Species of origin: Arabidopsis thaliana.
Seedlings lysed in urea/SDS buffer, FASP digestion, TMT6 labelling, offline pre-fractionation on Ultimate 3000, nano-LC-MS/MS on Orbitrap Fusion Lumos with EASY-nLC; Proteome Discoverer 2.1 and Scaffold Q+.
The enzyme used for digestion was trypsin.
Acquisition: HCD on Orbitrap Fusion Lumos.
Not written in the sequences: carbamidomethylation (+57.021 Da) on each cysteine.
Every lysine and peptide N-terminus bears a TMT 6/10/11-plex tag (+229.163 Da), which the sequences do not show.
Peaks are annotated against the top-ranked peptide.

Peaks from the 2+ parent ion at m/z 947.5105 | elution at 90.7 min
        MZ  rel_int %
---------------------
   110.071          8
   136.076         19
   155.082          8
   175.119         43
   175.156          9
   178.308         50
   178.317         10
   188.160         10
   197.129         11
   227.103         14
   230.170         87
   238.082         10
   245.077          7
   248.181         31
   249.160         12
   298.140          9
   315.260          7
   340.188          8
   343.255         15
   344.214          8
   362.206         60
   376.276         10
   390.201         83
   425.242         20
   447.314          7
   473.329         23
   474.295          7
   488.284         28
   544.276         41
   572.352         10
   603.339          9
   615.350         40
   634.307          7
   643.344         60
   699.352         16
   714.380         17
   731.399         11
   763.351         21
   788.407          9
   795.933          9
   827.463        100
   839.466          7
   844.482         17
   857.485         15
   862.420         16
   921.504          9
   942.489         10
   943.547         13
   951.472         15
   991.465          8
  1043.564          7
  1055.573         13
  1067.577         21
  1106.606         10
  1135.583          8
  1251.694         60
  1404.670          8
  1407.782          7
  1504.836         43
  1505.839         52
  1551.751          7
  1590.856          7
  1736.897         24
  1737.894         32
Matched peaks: 175.119 (y1 +R); 788.407 (y7); 951.472 (y8 +Y); 1551.751 (y13); 343.255 (b1 +L); 474.295 (b2 +M); 603.339 (b3 +E); 731.399 (b4 +Q); 844.482 (b5 +L); 943.547 (b6 +V); 1106.606 (b7 +Y); 714.380 (b4-NH3); 827.463 (b5-NH3); 315.260 (a1); 136.076 (imm(Y)); 230.170 (cleaved tag)
Peptide call: LMEQLVYPNPAAYR, 0.99
Modified residues: only the fixed ones
Mass error: +2.3 ppm
Bond coverage: 8 of 13
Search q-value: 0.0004
Likely co-fragmented peptide: CPGVPVIDLPEAIER, charge 2, m/z 947.52; its peaks: 488.284 (y4); 544.276 (b3); 643.344 (b4); 839.466 (b6); 942.489 (y8); 1055.573 (y9); 1067.577 (b8); 1251.694 (y11); 1407.782 (y13); 1504.836 (y14)